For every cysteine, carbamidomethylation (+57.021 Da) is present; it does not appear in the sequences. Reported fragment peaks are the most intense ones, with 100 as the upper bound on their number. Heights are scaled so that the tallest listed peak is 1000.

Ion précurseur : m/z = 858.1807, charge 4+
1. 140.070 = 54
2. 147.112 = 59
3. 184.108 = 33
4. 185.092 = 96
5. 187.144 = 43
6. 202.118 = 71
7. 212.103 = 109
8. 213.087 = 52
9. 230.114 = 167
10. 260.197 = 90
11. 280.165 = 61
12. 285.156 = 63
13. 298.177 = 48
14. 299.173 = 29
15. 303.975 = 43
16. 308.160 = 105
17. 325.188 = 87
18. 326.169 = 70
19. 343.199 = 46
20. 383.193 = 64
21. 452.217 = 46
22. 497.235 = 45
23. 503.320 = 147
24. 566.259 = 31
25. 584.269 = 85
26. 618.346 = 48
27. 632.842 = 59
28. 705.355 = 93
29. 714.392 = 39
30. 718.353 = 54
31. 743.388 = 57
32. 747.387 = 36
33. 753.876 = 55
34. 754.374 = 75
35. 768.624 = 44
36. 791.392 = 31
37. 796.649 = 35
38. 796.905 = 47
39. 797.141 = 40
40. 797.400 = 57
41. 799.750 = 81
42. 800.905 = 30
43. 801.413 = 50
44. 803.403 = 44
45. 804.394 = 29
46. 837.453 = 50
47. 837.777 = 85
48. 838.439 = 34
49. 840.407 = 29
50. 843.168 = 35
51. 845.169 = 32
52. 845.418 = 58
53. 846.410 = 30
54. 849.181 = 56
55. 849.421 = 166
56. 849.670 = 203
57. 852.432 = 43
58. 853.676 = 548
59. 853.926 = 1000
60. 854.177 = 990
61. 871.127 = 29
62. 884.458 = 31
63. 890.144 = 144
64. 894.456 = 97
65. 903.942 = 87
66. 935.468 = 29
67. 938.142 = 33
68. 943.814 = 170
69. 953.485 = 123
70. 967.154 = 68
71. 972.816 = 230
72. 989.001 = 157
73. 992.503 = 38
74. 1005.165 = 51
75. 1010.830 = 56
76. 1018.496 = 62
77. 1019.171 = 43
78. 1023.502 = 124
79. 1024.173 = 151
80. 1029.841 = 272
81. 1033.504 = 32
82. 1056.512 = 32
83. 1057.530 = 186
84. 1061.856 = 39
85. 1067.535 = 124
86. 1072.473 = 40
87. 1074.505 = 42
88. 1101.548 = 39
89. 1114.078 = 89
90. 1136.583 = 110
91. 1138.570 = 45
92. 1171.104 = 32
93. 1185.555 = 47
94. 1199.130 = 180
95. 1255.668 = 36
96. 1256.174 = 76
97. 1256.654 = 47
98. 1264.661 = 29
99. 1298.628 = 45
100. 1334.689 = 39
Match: QTIGN(deam)SCGTIGLIHAVANNQDKLEFEDGSVLK [tentative, 50%]; QTIGNSCGTIGLIHAVANNQDKLEFEDGSVLK isolated at M+1 [tentative, 40%]
Precursor neutral mass: 3428.694 Da
Interpreted peaks, assuming the first: 147.11 (y1) | 260.20 (y2) | 503.32 (y5) | 618.35 (y6) | 747.39 (y7) | 894.46 (y8) | 1023.50 (y9) | 1136.58 (y10) | 1264.66 (y11) | 632.84 (y11^2) | 754.37 (y13^2) | 903.94 (y16^2) | 953.49 (y17^2) | 989.00 (y18^2) | 1057.53 (y19^2) | 705.36 (y19^3) | 1114.08 (y20^2) | 1199.13 (y22^2) | 799.75 (y22^3) | 1255.67 (y23^2) | 837.45 (y23^3) | 871.13 (y24^3) | 1334.69 (y25^2) | 890.14 (y25^3) | 1010.83 (y28^3) | 1029.84 (y29^3) | 1067.54 (y30^3) | 800.91 (y30^4) | 230.11 (b2) | 343.20 (b3) | 212.10 (b2-H2O) | 213.09 (b2-NH3) | 325.19 (b3-H2O) | 326.17 (b3-NH3) | 383.19 (b4-NH3) | 497.24 (b5-H2O) | 584.27 (b6-H2O) | 1072.47 (b11-H2O) | 1185.56 (b12-H2O) | 1298.63 (b13-H2O) | 718.35 (b14-H2O^2) | 753.88 (b15-H2O^2) | 803.40 (b16-H2O^2) | 1074.51 (b21-H2O^2) | 1138.57 (b22-H2O^2) | 202.12 (a2) | 853.68 (precursor-H2O^4) | 853.93 (precursor-NH3^4) | 285.16 (VAN internal) | 854.18 (precursor-NH3^4 iso1) | 1256.17 (y23^2 iso1)

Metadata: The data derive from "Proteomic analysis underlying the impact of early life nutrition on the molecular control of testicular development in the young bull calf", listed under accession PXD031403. Origin (species): Bos taurus. Conditions of this sample: material: testes parenchyma. Protease: trypsin. Instrument: Q Exactive (fragmentation by HCD).